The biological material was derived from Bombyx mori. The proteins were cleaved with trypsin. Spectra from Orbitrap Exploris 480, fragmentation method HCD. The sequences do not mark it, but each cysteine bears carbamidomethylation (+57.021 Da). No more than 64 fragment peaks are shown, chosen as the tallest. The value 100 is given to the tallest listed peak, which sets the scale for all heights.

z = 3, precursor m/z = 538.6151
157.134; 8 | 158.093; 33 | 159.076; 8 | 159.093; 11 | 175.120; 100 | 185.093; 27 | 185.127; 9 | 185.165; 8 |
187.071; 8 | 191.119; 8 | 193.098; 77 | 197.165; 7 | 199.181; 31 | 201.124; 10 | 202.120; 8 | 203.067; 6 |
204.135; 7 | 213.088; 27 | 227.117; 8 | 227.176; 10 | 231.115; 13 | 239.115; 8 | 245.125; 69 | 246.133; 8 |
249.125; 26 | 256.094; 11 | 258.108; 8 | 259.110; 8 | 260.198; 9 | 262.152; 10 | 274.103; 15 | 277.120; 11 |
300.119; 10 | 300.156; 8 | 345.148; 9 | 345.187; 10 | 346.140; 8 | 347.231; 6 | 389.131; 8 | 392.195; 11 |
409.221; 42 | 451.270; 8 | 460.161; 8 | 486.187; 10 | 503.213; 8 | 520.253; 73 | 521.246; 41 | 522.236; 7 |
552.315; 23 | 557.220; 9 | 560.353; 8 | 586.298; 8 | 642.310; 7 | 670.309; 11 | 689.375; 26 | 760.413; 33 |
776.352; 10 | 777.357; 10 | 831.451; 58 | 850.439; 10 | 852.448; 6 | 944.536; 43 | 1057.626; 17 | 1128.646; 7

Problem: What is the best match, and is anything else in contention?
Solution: PDSADALLAAHTLYR
Estimated confidence: 99%
Close rivals: nothing close

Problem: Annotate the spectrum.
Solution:
m/z 158.09: y(1)-NH3
m/z 175.12: y(1)
m/z 185.09: a(2)
m/z 213.09: b(2)
m/z 256.09: int DSA-H2O
m/z 258.11: int ADA
m/z 274.10: int DSA
m/z 300.12: b(3)
m/z 300.16: int DAL
m/z 345.19: y(5)++
m/z 389.13: int DSAD
m/z 451.27: y(3)
m/z 486.19: b(5)
m/z 552.32: y(4)
m/z 557.22: b(6)
m/z 642.31: a(7)
m/z 670.31: b(7)
m/z 689.38: y(5)
m/z 760.41: y(6)
m/z 831.45: y(7)
m/z 944.54: y(8)
m/z 1057.63: y(9)
m/z 1128.65: y(10)

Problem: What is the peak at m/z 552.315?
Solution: The peak at m/z 552.315 comes from y(4), that is, the last 4 residues (TLYR), charge 1+.

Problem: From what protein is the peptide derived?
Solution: Endoplasmin-like protein (101743498, H9U396), residues 707 to 721.

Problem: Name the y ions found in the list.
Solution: y1, y3, y4, y5, y6, y7, y8, y9 and y10.

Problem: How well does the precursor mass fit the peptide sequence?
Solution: Calculated m/z: 538.6142; error: +1.6 ppm.